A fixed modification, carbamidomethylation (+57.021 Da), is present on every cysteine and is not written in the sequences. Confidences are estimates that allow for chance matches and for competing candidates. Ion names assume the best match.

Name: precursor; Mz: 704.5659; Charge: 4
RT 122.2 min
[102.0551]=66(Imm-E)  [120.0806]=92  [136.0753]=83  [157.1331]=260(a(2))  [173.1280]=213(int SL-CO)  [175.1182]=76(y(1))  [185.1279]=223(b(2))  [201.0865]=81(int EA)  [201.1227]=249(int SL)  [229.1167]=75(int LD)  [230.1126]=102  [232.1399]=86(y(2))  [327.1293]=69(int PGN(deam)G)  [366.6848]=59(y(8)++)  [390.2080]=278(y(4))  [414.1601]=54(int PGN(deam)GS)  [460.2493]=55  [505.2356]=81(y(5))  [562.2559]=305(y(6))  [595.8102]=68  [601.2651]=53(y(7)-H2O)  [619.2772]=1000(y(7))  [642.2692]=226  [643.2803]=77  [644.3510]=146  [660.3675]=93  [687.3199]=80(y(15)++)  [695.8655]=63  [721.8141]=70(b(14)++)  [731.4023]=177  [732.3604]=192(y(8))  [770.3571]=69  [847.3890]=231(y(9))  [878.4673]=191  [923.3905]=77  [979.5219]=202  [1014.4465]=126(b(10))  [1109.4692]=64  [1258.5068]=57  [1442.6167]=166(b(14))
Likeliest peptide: ALDDEEAGGRPAMEPGN(deam)GSLDLGGDSAGR
Chance of being right: 0.90
Mods: deamidation on N17
Mass error: -0.6 ppm
Bond coverage: 11 of 28
Protein: Heterogeneous nuclear ribonucleoprotein U (HNRNPU, Q00839)
Species: Homo sapiens

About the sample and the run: Organism: Homo sapiens. The sample: material: colorectal tissue, microdissected cells (FFPE); clinical group: cancer. Fragmentation mode: HCD.